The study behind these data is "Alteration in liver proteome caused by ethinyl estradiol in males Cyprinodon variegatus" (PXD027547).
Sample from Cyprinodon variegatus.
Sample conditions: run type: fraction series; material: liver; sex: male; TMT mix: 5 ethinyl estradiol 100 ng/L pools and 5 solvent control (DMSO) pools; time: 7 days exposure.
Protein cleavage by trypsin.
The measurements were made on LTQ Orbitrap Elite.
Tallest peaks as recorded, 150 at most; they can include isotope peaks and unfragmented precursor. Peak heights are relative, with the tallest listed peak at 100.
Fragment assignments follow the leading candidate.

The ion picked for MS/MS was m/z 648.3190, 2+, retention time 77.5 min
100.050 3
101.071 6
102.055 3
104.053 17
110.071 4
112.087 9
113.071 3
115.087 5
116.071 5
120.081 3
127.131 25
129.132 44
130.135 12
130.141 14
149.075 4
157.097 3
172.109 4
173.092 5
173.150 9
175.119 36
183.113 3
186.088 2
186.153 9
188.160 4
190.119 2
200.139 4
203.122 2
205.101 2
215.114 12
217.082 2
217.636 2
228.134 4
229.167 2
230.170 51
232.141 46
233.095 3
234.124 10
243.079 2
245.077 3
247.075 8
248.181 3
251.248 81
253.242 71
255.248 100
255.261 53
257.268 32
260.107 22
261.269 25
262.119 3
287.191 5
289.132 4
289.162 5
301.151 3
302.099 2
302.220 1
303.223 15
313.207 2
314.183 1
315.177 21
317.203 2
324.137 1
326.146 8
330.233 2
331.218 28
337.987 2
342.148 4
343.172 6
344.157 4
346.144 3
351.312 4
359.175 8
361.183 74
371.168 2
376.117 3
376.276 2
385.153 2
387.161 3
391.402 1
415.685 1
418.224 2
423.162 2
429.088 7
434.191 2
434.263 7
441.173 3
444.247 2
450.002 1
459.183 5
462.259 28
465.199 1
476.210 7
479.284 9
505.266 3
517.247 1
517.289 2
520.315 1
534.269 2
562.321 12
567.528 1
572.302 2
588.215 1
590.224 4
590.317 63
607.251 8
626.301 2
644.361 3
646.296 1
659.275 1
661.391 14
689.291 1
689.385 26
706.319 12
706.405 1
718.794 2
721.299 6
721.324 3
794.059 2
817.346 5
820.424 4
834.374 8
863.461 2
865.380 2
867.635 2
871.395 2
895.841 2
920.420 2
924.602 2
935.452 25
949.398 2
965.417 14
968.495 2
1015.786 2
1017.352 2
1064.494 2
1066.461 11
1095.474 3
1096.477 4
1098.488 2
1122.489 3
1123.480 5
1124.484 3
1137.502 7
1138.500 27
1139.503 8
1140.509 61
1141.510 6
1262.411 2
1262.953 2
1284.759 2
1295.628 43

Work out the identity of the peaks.
175.119 y1 +R; 232.141 y2 +G; 361.183 y3 +E; 476.210 y4 +D; 607.251 y5 +M; 706.319 y6 +V; 834.374 y7 +Q; 965.417 y8 +M; 331.218 b1 +(+229.16)-T; 462.259 b2 +M; 590.317 b3 +Q; 689.385 b4 +V; 820.424 b5 +M; 935.452 b6 +D; 1064.494 b7 +E; 215.114 y2-NH3; 343.172 y3-H2O; 344.157 y3-NH3; 459.183 y4-NH3; 590.224 y5-NH3; 689.291 y6-NH3; 817.346 y7-NH3; 444.247 b2-H2O; 572.302 b3-H2O; 303.223 a1; 434.263 a2; 562.321 a3; 661.391 a4; 1295.628 precursor; 302.099 int DEG; 346.144 int VMD; 359.175 int MQV; 376.117 int MDE; 101.071 immonium Q; 102.055 immonium E; 104.053 immonium M; 112.087 immonium R-NH3; 230.170 intact tag; 127.131 reporter; 129.132 reporter; 130.135 reporter; 130.141 reporter

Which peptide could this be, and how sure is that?
#1 (+229.16)-TMQVMDEGR	0.99

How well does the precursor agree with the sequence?
The computed m/z is 648.3179; the error is therefore +1.7 ppm.

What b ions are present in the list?
b1, b2, b3, b4, b5, b6 and b7.

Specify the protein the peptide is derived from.
Glycerate kinase (A0A3Q2CIU7), residues 383 to 391.

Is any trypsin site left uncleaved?
Zero.